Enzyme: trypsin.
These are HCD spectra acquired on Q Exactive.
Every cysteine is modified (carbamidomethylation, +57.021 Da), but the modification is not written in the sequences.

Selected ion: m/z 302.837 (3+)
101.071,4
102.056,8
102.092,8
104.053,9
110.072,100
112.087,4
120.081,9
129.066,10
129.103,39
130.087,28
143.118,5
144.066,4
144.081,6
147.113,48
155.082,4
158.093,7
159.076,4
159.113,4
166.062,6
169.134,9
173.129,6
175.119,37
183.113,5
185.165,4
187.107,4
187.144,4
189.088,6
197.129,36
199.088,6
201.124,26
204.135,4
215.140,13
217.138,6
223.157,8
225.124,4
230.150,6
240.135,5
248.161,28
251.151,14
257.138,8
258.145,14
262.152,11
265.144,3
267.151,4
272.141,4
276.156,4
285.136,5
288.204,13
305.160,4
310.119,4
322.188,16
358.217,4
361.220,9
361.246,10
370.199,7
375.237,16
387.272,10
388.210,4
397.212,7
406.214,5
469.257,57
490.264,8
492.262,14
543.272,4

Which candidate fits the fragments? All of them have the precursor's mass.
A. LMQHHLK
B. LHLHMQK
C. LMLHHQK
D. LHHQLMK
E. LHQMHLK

It's B: LHLHMQK.

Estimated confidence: secure, 98%
Matched peaks: 110.072: imm(H), 147.113: y1, 129.103: y1-H2O, 130.087: y1-NH3, 258.145: y2-NH3, 251.151: b2, 104.053: imm(M), 223.157: a2, 397.212: y6++, 406.214: y3, 272.141: y4++, 388.210: int. HLH, 101.071: imm(Q), 543.272: y4, 265.144: y6+++